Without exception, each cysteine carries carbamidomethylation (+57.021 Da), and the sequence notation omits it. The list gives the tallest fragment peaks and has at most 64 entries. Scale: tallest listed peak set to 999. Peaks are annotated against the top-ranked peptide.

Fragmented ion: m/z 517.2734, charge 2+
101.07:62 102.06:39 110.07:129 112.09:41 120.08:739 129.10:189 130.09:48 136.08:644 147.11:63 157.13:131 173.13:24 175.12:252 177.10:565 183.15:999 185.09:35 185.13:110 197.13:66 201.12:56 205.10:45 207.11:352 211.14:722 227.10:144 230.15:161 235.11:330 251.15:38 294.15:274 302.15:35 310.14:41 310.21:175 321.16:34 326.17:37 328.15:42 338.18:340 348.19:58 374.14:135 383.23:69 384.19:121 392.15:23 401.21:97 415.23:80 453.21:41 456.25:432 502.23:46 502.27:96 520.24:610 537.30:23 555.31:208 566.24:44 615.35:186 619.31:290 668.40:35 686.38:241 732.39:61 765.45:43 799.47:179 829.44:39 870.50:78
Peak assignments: 147.11 is y1 +K | 294.15 is y2 +M(ox) | 520.24 is y4 +PE | 619.31 is y5 +V | 732.39 is y6 +I | 829.44 is y7 +P | 205.10 is b2 +GF | 302.15 is b3 +P | 129.10 is y1-H2O | 130.09 is y1-NH3 | 230.15 is y2-CH4SO | 456.25 is y4-CH4SO | 502.23 is y4-H2O | 555.31 is y5-CH4SO | 668.40 is y6-CH4SO | 765.45 is y7-CH4SO | 177.10 is a2 | 310.21 is internal PIV | 326.17 is internal VPE | 374.14 is internal PEM(ox) | 102.06 is E immonium | 120.08 is F immonium
Candidate peptides:
#1 GFPIVPEM(ox)K [99%]
Mods: oxidation on M8; Elemental formula: C48H76N10O13S; Monoisotopic mass: 1032.5314 Da; Precursor mass error: +0.8 ppm; Backbone bonds with an ion: 6 of 8; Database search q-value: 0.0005; Source protein: Uncharacterized protein (Synpcc7942_0964, Q31PM5); Residues: 140-148

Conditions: The sample originates from Synechococcus elongatus PCC 7942 = FACHB-805. Isolated thylakoid membranes digested in-solution with trypsin (Rapigest, ammonium bicarbonate), C18 StageTip desalting; nanoLC-MS/MS on a Q Exactive in data-dependent top-10 mode; label-free quantification in Progenesis QI. Conditions of this sample: strain: PCC 7942; material: isolated thylakoid membranes; genotype: wild type; medium: BG11; treatment: growth light (40 µmol photons m-2 s-1); time: 14 days. Enzymatic digestion was performed using trypsin. Measured on Q Exactive.